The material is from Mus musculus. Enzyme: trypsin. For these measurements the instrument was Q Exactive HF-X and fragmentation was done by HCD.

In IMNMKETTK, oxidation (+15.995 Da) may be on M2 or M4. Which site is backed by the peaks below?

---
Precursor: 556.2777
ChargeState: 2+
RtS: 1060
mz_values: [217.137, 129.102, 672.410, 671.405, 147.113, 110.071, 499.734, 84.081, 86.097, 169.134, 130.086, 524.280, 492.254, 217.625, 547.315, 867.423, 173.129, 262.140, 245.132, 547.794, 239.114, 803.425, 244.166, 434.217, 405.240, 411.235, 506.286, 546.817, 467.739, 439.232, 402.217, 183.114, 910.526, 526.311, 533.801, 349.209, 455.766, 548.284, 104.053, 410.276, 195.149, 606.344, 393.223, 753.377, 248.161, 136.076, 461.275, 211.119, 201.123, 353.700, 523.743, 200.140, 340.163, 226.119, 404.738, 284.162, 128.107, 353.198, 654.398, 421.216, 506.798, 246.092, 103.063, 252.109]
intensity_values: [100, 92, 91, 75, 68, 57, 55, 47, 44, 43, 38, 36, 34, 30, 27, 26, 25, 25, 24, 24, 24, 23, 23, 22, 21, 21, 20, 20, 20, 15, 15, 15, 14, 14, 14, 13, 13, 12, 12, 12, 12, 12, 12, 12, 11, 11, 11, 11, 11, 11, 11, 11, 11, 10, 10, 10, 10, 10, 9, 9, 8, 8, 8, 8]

The site that agrees with b2 at 245.132, y7++ at 434.217 and y7 at 867.423 is M4 and not M2. M4 bears the modification, and the peptide is IMNM(+15.99)KETTK.

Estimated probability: 99%
Ion assignments: 217.137 a2; 129.102 y1-H2O; 147.113 y1; 499.734 y8++; 84.081 K-NH3 immonium; 86.097 L/I immonium; 130.086 y1-NH3; 524.280 prec-CH4SO++; 867.423 y7; 245.132 b2; 803.425 y7-CH4SO; 434.217 y7++; 467.739 y8-CH4SO++; 402.217 y7-CH4SO++; 349.209 y3; 104.053 M immonium; 606.344 y5; 753.377 y6; 248.161 y2